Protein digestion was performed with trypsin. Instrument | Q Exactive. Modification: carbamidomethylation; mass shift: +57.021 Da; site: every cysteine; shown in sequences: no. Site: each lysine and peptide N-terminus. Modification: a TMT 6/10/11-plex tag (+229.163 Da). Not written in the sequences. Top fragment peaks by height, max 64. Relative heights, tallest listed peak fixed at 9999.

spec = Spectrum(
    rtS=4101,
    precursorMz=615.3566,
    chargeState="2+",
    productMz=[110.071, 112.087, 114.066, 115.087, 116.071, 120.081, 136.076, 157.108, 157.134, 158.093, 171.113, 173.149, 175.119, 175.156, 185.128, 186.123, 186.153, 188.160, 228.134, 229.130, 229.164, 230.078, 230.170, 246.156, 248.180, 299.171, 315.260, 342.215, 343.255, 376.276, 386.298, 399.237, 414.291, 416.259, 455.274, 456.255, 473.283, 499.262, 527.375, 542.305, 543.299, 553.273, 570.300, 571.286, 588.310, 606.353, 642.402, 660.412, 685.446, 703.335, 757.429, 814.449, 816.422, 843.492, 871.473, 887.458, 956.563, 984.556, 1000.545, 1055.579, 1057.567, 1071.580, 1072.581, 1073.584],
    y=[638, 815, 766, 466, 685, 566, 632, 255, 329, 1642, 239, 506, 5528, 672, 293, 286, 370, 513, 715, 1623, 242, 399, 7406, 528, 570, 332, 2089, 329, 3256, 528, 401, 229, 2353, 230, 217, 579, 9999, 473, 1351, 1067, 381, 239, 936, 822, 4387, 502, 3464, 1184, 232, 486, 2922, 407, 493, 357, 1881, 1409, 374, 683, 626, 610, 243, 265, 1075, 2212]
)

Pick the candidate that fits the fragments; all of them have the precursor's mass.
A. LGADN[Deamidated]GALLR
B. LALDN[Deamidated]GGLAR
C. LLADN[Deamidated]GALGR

Candidate B, LALDN[Deamidated]GGLAR. Matched b and y fragment ions: 4 for A, 16 for B and 12 for C.

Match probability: 0.99
Annotated peaks:
y5: 473.283
intact tag: 230.170
y1: 175.119
y6: 588.310
b4: 642.402
b1: 343.255
b5: 757.429
b2: 414.291
a1: 315.260
b7: 871.473
y1-NH3: 158.093
y2-NH3: 229.130
y9: 887.458
b3: 527.375
y6-NH3: 571.286
Imm-R-NH3: 112.087
int. GGL: 228.134
b8: 984.556
y5-NH3: 456.255
y2: 246.156
parent-H2O++: 606.353
y8: 816.422
y7: 703.335
b6: 814.449
a2: 386.298
int. N[Deamidated]GG: 230.078
a8: 956.563
int. GGLA: 299.171
int. AL-CO: 157.134
y3-NH3: 342.215
int. AL: 185.128
y1-H2O: 157.108
int. GL: 171.113
y4: 416.259
y4-NH3: 399.237